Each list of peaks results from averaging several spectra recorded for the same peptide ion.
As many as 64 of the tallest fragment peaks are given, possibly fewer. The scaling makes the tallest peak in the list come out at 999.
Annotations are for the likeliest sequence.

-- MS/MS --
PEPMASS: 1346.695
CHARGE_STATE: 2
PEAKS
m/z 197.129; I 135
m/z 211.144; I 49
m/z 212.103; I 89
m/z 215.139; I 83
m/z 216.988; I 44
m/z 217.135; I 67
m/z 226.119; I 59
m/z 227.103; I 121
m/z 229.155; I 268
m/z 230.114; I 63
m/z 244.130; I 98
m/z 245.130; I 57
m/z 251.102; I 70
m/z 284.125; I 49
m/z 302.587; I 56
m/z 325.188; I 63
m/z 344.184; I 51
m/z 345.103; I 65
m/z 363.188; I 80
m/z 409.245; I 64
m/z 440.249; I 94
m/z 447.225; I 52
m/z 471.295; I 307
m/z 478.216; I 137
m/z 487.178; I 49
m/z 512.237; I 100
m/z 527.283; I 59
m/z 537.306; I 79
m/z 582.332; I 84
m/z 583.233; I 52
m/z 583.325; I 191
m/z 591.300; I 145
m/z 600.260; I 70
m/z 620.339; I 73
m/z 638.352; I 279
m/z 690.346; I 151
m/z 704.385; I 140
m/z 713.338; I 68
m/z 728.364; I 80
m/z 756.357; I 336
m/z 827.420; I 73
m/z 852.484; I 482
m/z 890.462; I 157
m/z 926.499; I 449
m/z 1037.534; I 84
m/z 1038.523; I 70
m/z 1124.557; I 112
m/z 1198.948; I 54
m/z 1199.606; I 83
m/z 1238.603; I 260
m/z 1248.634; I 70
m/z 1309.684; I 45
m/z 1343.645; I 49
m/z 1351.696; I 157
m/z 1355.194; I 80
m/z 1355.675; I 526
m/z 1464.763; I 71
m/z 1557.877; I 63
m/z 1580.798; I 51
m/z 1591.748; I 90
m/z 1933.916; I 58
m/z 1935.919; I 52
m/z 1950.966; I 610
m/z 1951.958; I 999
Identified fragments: y3 = 363.188 | y4 = 478.216 | y5 = 591.300 | y6 = 704.385 | y7 = 890.462 | y8 = 1037.534 | y9 = 1124.557 | y10 = 1238.603 | y11 = 1351.696 | y12 = 1464.763 | y17 = 1950.966 | y17-NH3 = 1933.916 | internal-NDD = 345.103 | internal-QITK = 471.295 | y8 M+1 = 1038.523 | y17 M+1 = 1951.958
Rank 1: TGIQITKAANDDLLNSFWLLDSEK (confidence 90%)
Elemental formula: C120H190N30O40 | Order not fixed by the main ion series: T1-K7, A8-D12, S22-K24

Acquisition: The material is from Escherichia coli. Fragmentation used: HCD.